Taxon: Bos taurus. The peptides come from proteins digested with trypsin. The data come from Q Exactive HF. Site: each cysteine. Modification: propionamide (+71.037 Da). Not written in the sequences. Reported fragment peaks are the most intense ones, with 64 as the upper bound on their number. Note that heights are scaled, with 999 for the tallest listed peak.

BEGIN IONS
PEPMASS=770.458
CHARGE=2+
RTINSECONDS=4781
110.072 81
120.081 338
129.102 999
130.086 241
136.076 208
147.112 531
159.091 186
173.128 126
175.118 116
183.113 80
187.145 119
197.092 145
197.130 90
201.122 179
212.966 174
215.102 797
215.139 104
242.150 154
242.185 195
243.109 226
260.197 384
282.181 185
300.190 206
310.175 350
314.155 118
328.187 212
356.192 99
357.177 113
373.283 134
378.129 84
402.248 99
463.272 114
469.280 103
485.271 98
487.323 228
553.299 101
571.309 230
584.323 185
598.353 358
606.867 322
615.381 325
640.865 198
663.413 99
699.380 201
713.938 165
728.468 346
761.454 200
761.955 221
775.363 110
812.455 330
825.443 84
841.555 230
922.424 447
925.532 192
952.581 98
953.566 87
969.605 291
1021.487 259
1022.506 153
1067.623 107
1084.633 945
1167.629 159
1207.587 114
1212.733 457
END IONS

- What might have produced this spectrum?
  1. (ac)-ATLKDQLIQNLLK	near certain, 99%

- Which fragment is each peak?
  y(1) at 147.11; y(2) at 260.20; y(3) at 373.28; y(4) at 487.32; y(5) at 615.38; y(6) at 728.47; y(7) at 841.56; y(8) at 969.61; y(9) at 1084.63; y(10) at 1212.73; y(10)(2+) at 606.87; y(11)(2+) at 663.41; y(12)(2+) at 713.94; b(2) at 215.10; b(3) at 328.19; b(5) at 571.31; b(6) at 699.38; b(7) at 812.46; b(8) at 925.53; b(8)(2+) at 463.27; b(10) at 1167.63; b(10)(2+) at 584.32; b(11)(2+) at 640.87; y(1)-H2O at 129.10; y(1)-NH3 at 130.09; y(2)-H2O at 242.19; y(5)-NH3 at 598.35; y(8)-NH3 at 952.58; y(9)-NH3 at 1067.62; b(2)-H2O at 197.09; b(3)-H2O at 310.18; b(5)-H2O at 553.30; a(3) at 300.19; p-H2O(2+) at 761.45; p-NH3(2+) at 761.96; internal TL-CO at 187.15; internal TL-H2O at 197.13; internal TL at 215.14; internal QL at 242.15; internal QN at 243.11; internal IQN at 356.19; internal DQL at 357.18; internal LIQN at 469.28; internal LKDQ at 485.27

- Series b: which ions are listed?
  b2, b3, b5, b6, b7, b8, b10 and b11.